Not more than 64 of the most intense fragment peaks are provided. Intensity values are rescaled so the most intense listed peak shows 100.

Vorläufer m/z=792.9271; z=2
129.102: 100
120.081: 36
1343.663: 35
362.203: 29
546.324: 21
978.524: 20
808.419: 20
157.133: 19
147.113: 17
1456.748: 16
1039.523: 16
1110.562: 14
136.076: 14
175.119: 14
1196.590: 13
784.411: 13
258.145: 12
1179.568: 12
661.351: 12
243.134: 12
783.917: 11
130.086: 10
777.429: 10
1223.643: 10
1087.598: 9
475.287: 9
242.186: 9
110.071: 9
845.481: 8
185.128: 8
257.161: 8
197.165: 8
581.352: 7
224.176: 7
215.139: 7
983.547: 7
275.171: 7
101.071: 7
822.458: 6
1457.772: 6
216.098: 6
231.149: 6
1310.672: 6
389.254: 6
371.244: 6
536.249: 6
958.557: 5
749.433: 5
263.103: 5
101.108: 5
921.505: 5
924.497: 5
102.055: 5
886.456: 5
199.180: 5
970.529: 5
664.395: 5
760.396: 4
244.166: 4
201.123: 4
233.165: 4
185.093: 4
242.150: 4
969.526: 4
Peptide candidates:
* KLFW(+31.99)GIFDALSQK - 0.90
Formula: C76H113N17O20
Mass error: +3.1 ppm
Share of listed intensity explained: 78%
Cleavages seen: 12 of 12
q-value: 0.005
Residues the ladder does not order: none
Annotated peaks:
m/z 101.07: Imm-Q
m/z 101.11: a1
m/z 120.08: Imm-F
m/z 129.10: y1-H2O
m/z 130.09: y1-NH3
m/z 147.11: y1
m/z 157.13: int(AL-CO)
m/z 185.13: int(AL)
m/z 201.12: int(LS)
m/z 216.10: int(SQ)
m/z 224.18: b2-H2O
m/z 242.19: b2
m/z 257.16: y2-H2O
m/z 258.15: y2-NH3
m/z 263.10: int(FD)
m/z 275.17: y2
m/z 362.20: y3
m/z 371.24: b3-H2O
m/z 389.25: b3
m/z 475.29: y4
m/z 536.25: int(LFW(+31.99)G)
m/z 546.32: y5
m/z 661.35: y6
m/z 749.43: a6
m/z 760.40: b6-NH3
m/z 777.43: b6
m/z 783.92: parent-H2O(2+)
m/z 784.41: parent-NH3(2+)
m/z 808.42: y7
m/z 921.51: y8
m/z 924.50: b7
m/z 978.52: y9
m/z 1039.52: b8
m/z 1110.56: b9
m/z 1179.57: y10-NH3
m/z 1196.59: y10
m/z 1223.64: b10
m/z 1310.67: b11
m/z 1343.66: y11
m/z 1456.75: y12

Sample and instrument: In terms of species, the sample is from Homo sapiens. The protein sample was treated with trypsin for digestion. The fragmentation method was HCD, and the measurements were made on Q Exactive.